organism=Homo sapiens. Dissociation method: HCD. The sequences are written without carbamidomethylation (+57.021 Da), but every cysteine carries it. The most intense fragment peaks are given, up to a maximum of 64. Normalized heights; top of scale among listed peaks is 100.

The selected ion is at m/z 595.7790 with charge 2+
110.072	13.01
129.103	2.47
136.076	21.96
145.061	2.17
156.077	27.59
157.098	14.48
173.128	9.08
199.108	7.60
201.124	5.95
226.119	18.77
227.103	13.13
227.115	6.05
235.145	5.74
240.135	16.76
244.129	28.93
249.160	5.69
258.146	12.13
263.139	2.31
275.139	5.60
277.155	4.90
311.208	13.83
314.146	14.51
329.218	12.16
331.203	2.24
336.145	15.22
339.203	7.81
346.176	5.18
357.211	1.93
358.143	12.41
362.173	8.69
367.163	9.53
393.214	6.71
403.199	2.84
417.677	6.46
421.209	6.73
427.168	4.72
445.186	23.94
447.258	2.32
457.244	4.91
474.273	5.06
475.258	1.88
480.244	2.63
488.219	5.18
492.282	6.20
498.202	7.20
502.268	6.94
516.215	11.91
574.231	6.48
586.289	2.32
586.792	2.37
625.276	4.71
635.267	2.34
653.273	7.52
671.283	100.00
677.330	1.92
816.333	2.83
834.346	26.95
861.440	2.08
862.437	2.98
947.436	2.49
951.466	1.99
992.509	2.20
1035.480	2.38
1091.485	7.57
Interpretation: VGSLYPEMSAH
Match confidence: 99%
Also possible: nothing close
Mods: none
Calculated mass: 1189.5438 Da
Precursor error: -0.3 ppm
Explained intensity: 79%
Cleavages seen: 10 of 10
Source protein: Dynactin subunit 1 (DCTN1, Q14203)
Protein positions: 685-695
Taxon: Homo sapiens
Precursor neutral mass: 1189.543 Da
Stretches of unproven order: none
Peak labels:
ion	m/z
y(1)	156.077
y(2)	227.115
y(3)	314.146
y(4)	445.186
y(5)	574.231
y(6)	671.283
y(6)++	336.145
y(7)	834.346
y(7)++	417.677
y(8)	947.436
y(10)	1091.485
b(2)	157.098
b(3)	244.129
b(4)	357.211
b(10)	1035.480
y(6)-H2O	653.273
y(7)-H2O	816.333
b(3)-H2O	226.119
b(4)-H2O	339.203
b(5)-H2O	502.268
a(2)	129.103
a(4)	329.218
internal-GS	145.061
internal-SL-CO	173.128
internal-PE-CO	199.108
internal-SL	201.124
internal-PE	227.103
internal-GSL-H2O	240.135
internal-LY-CO	249.160
internal-GSL	258.146
internal-LY	277.155
internal-PEM	358.143
internal-GSLY	421.209
internal-PEMSA	516.215
H immonium	110.072
Y immonium	136.076